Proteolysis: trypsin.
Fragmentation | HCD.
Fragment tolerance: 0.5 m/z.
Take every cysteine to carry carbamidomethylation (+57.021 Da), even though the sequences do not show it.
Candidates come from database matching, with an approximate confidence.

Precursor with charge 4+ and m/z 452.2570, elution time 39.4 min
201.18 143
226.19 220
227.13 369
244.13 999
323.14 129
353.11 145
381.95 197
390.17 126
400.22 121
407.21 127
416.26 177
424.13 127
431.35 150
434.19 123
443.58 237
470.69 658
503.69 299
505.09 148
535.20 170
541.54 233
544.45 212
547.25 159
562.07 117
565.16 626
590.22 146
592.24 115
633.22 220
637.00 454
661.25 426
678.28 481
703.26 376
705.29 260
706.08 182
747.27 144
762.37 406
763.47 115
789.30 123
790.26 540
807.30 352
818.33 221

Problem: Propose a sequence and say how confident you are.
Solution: LAIVHGGGPEITNMLKR [99%]

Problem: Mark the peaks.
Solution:
470.69,y13(3+)
565.16,y16(3+)
637.00,y12(2+)
661.25,y5
762.37,y6
503.69,y14(3+)
705.29,b8 or y13(2+)
541.54,y15(3+)
416.26,y3
547.25,y4
353.11,b8(2+)
763.47,y6 isotope

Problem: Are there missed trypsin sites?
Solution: 1 altogether: after K16.

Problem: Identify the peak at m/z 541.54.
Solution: The peak at m/z 541.54 comes from y15(3+), that is, the last 15 residues (IVHGGGPEITNMLKR), charge 3+.